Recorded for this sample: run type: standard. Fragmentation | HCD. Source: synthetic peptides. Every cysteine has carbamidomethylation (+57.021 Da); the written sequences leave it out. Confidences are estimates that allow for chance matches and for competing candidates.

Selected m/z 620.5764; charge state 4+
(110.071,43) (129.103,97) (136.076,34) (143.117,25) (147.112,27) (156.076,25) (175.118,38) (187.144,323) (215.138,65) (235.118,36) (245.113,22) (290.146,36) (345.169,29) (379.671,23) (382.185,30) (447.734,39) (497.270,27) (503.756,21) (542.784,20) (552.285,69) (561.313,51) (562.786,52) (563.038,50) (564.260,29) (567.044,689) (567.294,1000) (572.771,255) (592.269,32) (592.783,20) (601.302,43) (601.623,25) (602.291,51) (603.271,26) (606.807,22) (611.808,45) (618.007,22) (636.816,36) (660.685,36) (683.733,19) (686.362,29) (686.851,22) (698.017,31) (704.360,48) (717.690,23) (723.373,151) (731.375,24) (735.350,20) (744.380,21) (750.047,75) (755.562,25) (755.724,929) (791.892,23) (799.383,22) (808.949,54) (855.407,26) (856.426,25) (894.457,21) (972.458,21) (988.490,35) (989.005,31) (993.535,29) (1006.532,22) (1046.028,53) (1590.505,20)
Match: TLPGMNRPIQVKPAASEGRGEDR (high)
Modified residues: none
Molecular formula: C103H175N35O34S
Calculated mass: 2478.2761 Da
Precursor error: +0.1 ppm
Matched intensity: 71%
Neutral mass: 2478.276 Da
Stretches of unproven order: T1-L2, N6-Q10, P13-E17, G18-E21
Fragment annotation:
(110.071,43) [unassigned] (129.103,97) [unassigned] (136.076,34) [unassigned] (143.117,25) [unassigned] (147.112,27) [unassigned] (156.076,25) [unassigned] (175.118,38) [y1] (187.144,323) [a2] (215.138,65) [b2] (235.118,36) [unassigned] (245.113,22) [unassigned] (290.146,36) [y2] (345.169,29) [y6++] (379.671,23) [unassigned] (382.185,30) [y11+++] (447.734,39) [unassigned] (497.270,27) [unassigned] (503.756,21) [unassigned] (542.784,20) [unassigned] (552.285,69) [unassigned] (561.313,51) [unassigned] (562.786,52) [unassigned] (563.038,50) [unassigned] (564.260,29) [y11-NH3++] (567.044,689) [y21++++] (567.294,1000) [y21++++ 13C] (572.771,255) [y11++] (592.269,32) [unassigned] (592.783,20) [unassigned] (601.302,43) [unassigned] (601.623,25) [unassigned] (602.291,51) [unassigned] (603.271,26) [unassigned] (606.807,22) [unassigned] (611.808,45) [unassigned] (618.007,22) [unassigned] (636.816,36) [y12++] (660.685,36) [y18+++] (683.733,19) [unassigned] (686.362,29) [y13++] (686.851,22) [unassigned] (698.017,31) [unassigned] (704.360,48) [y19+++] (717.690,23) [unassigned] (723.373,151) [y20+++] (731.375,24) [unassigned] (735.350,20) [unassigned] (744.380,21) [unassigned] (750.047,75) [unassigned] (755.562,25) [unassigned] (755.724,929) [y21+++] (791.892,23) [unassigned] (799.383,22) [unassigned] (808.949,54) [unassigned] (855.407,26) [unassigned] (856.426,25) [unassigned] (894.457,21) [unassigned] (972.458,21) [unassigned] (988.490,35) [unassigned] (989.005,31) [unassigned] (993.535,29) [b19-H2O++] (1006.532,22) [unassigned] (1046.028,53) [unassigned] (1590.505,20) [unassigned]